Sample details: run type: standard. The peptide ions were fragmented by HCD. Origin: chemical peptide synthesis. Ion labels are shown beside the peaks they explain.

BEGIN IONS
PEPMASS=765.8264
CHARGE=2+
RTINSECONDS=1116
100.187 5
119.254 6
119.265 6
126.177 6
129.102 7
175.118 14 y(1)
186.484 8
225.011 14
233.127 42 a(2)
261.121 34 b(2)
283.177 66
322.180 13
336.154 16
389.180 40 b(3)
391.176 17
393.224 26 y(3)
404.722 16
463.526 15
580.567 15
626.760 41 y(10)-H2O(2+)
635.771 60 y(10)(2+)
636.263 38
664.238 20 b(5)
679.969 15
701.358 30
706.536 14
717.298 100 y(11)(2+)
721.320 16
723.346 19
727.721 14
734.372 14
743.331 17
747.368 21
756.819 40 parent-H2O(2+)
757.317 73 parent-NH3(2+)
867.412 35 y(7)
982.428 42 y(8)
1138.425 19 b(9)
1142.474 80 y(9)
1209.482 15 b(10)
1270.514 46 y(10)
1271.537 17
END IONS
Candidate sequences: {"PYQC(cam)DEC(cam)GKAFR": "99%"}
Chemical formula: C64H95N19O21S2
Precursor mass error: -0.6 ppm
Share of listed intensity explained: 63%
Precursor neutral mass: 1529.638 Da